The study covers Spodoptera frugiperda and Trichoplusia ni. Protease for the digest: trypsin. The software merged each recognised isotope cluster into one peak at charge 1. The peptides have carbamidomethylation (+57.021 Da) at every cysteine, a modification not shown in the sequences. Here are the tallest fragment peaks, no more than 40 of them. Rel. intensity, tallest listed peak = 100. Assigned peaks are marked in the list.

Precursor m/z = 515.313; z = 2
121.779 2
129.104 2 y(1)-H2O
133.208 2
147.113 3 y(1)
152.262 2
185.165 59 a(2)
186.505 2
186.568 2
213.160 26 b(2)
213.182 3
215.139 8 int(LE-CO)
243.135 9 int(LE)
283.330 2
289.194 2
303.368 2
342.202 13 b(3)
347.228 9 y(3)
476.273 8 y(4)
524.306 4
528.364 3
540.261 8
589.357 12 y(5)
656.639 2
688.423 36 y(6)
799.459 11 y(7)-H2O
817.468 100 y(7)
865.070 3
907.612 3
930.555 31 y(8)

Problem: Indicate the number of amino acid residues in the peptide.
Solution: The peptide has 9 residues.

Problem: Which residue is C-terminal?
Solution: Lysine, i.e. K.

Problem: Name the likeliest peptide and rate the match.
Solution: VLEVLESIK
P(correct): 99%
Next best: n/a

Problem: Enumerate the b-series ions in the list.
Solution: b2 and b3.

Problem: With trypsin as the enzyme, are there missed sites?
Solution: None present.

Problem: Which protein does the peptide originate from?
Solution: T-complex protein 1 subunit zeta (LOC113496326, A0A7E5VT10, Trichoplusia ni), residues 130 to 138.

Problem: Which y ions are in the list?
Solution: y1, y3, y4, y5, y6, y7 and y8.